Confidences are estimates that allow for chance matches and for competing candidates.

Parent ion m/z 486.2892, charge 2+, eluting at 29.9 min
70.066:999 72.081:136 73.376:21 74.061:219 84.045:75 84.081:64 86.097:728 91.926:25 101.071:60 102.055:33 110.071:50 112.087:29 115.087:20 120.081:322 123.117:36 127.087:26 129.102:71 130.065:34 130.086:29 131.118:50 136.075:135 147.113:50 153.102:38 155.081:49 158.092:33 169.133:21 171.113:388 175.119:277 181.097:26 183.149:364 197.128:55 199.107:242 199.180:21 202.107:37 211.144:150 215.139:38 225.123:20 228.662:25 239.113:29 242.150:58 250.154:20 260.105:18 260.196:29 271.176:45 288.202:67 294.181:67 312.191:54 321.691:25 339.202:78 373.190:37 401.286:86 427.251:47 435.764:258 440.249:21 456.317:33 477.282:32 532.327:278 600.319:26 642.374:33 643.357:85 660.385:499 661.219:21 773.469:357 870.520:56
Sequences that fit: {"TPLQMLLR": "very strong, 99%"}
Mods: none
Elemental formula: C43H78N12O11S
Calculated monoisotopic mass: 970.5634 Da
Precursor error: +0.5 ppm
Share of listed intensity explained: 78%
Bond coverage: 7 of 7
Neutral mass: 970.564 Da
What each peak is:
m/z 70.066: immonium P
m/z 74.061: a1
m/z 84.045: immonium Q-NH3
m/z 86.097: immonium L/I
m/z 101.071: immonium Q
m/z 112.087: immonium R-NH3
m/z 158.092: y1-NH3
m/z 171.113: a2
m/z 175.119: y1
m/z 181.097: b2-H2O
m/z 183.149: int. PL-CO
m/z 199.107: b2
m/z 211.144: int. PL
m/z 242.150: int. LQ
m/z 260.105: int. QM
m/z 271.176: y2-NH3
m/z 288.202: y2
m/z 294.181: b3-H2O
m/z 312.191: b3
m/z 339.202: int. PLQ
m/z 373.190: int. LQM
m/z 401.286: y3
m/z 427.251: y7-NH3²⁺
m/z 435.764: y7²⁺
m/z 440.249: b4
m/z 477.282: parent-H2O²⁺
m/z 532.327: y4
m/z 643.357: y5-NH3
m/z 660.385: y5
m/z 773.469: y6
m/z 870.520: y7

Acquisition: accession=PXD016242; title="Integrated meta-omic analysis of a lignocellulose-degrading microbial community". Cells separated from substrate by centrifugation, bead-beating lysis, SDS-PAGE with each lane cut into 16 slices, in-gel trypsin digestion, C18 desalting; nanoLC-MS/MS on Q Exactive, 90 min gradient, data-dependent top-10, label-free quantification. Sample details: organism: SEM1b microbial consortium (Ruminiclostridium thermocellum, Coprothermobacter proteolyticus, Methanothermobacter thermautotrophicus and others); material: cells from culture; medium: spruce cellulose medium; time: 13 h. Enzyme: trypsin. Run on Q Exactive, fragmented with HCD.